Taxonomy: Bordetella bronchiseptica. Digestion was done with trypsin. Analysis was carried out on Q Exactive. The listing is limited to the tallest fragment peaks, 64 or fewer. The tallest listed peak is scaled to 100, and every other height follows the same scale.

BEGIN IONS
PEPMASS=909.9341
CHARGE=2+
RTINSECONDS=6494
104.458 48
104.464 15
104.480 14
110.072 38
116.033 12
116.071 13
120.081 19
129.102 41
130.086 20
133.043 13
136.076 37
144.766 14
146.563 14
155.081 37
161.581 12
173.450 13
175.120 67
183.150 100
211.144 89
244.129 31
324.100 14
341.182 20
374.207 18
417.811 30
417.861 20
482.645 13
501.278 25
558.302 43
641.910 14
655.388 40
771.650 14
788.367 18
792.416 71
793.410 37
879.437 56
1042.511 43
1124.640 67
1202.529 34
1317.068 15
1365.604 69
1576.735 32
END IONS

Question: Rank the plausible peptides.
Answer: SGVPIYC(cam)YSPHGPTQR [99%]

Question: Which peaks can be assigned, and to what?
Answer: y1 (175.12), y4 (501.28), y5 (558.30), y7 (792.42), y8 (879.44), y9 (1042.51), y10 (1202.53), y11 (1365.60), y13²⁺ (788.37), b3 (244.13), b4 (341.18), GP internal (155.08), PI-CO internal (183.15), PI internal (211.14), YC(cam) internal (324.10), PIY internal (374.21), Imm-H (110.07), Imm-C(cam) (133.04), Imm-Y (136.08)

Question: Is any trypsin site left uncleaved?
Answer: No site was missed.